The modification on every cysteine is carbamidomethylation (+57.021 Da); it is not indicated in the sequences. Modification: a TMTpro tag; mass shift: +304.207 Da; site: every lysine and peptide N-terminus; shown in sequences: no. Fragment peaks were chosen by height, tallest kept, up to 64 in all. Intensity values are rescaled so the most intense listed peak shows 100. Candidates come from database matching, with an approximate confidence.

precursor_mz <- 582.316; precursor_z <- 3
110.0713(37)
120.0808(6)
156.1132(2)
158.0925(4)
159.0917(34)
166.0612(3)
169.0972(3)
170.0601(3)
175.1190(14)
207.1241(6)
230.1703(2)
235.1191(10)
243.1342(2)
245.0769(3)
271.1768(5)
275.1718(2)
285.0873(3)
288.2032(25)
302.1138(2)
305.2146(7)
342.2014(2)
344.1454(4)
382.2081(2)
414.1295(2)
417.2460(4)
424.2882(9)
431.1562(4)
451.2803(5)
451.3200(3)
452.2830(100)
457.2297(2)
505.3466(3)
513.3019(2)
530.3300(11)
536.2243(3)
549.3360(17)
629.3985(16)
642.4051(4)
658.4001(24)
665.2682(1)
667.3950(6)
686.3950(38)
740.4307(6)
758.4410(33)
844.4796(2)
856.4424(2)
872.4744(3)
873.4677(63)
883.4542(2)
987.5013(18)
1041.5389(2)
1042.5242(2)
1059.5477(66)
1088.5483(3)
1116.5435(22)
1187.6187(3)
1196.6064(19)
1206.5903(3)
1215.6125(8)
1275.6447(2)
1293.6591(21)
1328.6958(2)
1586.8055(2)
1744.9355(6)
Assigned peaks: 452.2830 b1 | 1059.5477 y8 | 873.4677 y7 | 686.3950 b3 | 110.0713 Imm-H | 159.0917 Imm-W | 758.4410 y6 | 288.2032 y2 | 658.4001 a3 | 1116.5435 b6 | 1293.6591 y10 | 1196.6064 y9 | 987.5013 b5 | 549.3360 b2 | 629.3985 y5 | 175.1190 y1 | 530.3300 y4 | 235.1191 int. PH | 424.2882 a1 | 1215.6125 b7 | 305.2146 whole tag | 1744.9355 p | 120.0808 Imm-F | 207.1241 int. PH-CO | 740.4307 y6-H2O | 271.1768 y2-NH3 | 344.1454 int. DEV | 431.1562 int. WDE | 417.2460 y3 | 158.0925 y1-NH3 | 1088.5483 a6 | 872.4744 b4 | 245.0769 int. DE | 1187.6187 a7 | 536.2243 int. PHWD | 243.1342 int. LE | 844.4796 a4 | 1042.5242 y8-NH3 | 1275.6447 y10-H2O | 302.1138 int. WD | 342.2014 int. EVL | 856.4424 y7-NH3 | 457.2297 int. DEVL | 1328.6958 b8 | 513.3019 y4-NH3 | 1041.5389 y8-H2O | 665.2682 int. PHWDE
Hits:
  FPHWDEVLELR, 99%
Theoretical neutral mass: 1743.9269 Da
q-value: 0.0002
Taxon: Rattus norvegicus
Measured neutral mass: 1743.926 Da

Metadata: The sample originates from Rattus norvegicus. Proteolytic enzyme: trypsin. Note that the instrument was Q Exactive HF.